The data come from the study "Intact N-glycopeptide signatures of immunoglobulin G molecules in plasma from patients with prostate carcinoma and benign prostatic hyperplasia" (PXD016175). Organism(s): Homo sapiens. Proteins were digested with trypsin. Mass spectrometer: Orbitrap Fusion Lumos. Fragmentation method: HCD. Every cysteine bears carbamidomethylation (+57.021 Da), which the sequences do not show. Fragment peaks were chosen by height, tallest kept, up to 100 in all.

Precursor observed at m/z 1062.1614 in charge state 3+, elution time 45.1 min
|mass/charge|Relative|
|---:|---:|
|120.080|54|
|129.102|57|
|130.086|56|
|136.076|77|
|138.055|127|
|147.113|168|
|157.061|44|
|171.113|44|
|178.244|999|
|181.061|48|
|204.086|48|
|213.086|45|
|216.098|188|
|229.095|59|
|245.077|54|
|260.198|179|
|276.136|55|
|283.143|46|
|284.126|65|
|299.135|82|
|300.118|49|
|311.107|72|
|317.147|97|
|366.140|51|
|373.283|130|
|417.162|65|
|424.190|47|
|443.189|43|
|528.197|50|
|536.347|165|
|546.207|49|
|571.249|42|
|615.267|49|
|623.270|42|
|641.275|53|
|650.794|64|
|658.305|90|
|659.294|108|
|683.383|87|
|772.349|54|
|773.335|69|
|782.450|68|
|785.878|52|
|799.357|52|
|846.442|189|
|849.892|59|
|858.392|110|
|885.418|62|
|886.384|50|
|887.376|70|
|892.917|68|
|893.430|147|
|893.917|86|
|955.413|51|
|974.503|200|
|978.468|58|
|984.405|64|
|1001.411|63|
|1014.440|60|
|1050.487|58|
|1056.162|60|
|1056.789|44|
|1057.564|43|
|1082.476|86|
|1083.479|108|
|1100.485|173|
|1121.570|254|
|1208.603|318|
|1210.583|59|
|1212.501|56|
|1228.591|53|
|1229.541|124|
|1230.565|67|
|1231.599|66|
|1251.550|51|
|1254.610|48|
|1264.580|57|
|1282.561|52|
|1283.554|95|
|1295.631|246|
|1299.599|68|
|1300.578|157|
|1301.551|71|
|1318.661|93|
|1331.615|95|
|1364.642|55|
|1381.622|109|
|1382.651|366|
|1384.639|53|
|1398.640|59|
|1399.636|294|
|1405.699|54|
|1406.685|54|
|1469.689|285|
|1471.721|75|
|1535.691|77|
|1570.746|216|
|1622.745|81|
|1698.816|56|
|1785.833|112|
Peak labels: 147.113 -> y1, 260.198 -> y2, 373.283 -> y3, 536.347 -> y4, 683.383 -> y5, 846.442 -> y6, 974.503 -> y7, 1121.570 -> y8, 1208.603 -> y9, 1295.631 -> y10, 1382.651 -> y11, 1469.689 -> y12, 1570.746 -> y13, 785.878 -> y13^2+, 1698.816 -> y14, 849.892 -> y14^2+, 1785.833 -> y15, 893.430 -> y15^2+, 978.468 -> y17^2+, 1384.639 -> y24^2+, 417.162 -> b4, 546.207 -> b5, 659.294 -> b6, 773.335 -> b7, 887.376 -> b8, 1001.411 -> b9, 1100.485 -> b10, 1229.541 -> b11, 1300.578 -> b12, 1399.636 -> b13, 129.102 -> y1-H2O, 130.086 -> y1-NH3, 782.450 -> y6-CH4SO, 1318.661 -> y11-CH4SO, 1364.642 -> y11-H2O, 1405.699 -> y12-CH4SO, 1254.610 -> y22-H2O^2+, 284.126 -> b3-H2O, 528.197 -> b5-H2O, 641.275 -> b6-H2O, 984.405 -> b9-NH3, 1082.476 -> b10-H2O, 1083.479 -> b10-NH3, 1212.501 -> b11-NH3, 1282.561 -> b12-H2O, 1283.554 -> b12-NH3, 1381.622 -> b13-H2O, 1056.162 -> p-H2O^3+, 171.113 -> internal AV, 216.098 -> internal SQ, 229.095 -> internal NN, 245.077 -> internal DE, 276.136 -> internal FQ, 299.135 -> internal SQT-H2O, 311.107 -> internal YM[+15.9949], 317.147 -> internal SQT, 424.190 -> internal M[+15.9949]YL, 120.080 -> immonium F, 136.076 -> immonium Y
Call: N[+0.9840]SVDELNNNVEAVSQTSSSSFQYM[+15.9949]YLLK (prob. 0.95)
PTMs: deamidation on N1 and oxidation on M24
Cleavages seen: 24 of 27
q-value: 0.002
Protein's organism: Homo sapiens
Residues whose order the peaks leave open: N1-D4